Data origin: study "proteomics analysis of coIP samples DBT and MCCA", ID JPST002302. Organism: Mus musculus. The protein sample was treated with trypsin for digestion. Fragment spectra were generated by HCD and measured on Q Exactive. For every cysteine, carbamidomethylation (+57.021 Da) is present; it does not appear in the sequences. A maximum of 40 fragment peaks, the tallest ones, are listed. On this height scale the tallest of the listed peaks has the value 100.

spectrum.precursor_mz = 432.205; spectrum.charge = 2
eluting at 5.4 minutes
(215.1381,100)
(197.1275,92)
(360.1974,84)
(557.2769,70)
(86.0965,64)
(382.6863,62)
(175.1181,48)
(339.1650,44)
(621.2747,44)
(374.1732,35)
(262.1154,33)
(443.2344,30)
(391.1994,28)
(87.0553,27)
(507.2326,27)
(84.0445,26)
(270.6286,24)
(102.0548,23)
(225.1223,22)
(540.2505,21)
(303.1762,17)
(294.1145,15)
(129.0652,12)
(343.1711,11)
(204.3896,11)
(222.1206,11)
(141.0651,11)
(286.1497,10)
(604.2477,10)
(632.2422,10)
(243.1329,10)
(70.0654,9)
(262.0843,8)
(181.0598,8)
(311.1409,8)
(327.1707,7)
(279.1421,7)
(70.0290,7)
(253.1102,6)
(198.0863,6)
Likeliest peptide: ELNM[+15.9949]GQR
Chance of being right: 0.99
Next best: none found
Elemental formula: C33H58N12O13S; Share of listed intensity explained: 63%; Bonds covered: 5 of 6; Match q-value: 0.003; Taxon: Mus musculus; Residues whose order the peaks leave open: E1-L2
Annotated peaks:
- 84.0445: Imm-E-H2O
- 86.0965: Imm-L/I
- 87.0553: Imm-N
- 102.0548: a1
- 175.1181: y1
- 215.1381: a2
- 225.1223: b2-H2O
- 243.1329: b2
- 262.0843: internal NM[+15.9949]
- 279.1421: y5-CH4SO++
- 286.1497: y2-NH3
- 303.1762: y2
- 311.1409: y5++
- 339.1650: b3-H2O
- 343.1711: y3-NH3
- 360.1974: y3
- 443.2344: y4-CH4SO
- 507.2326: y4
- 557.2769: y5-CH4SO
- 604.2477: y5-NH3
- 621.2747: y5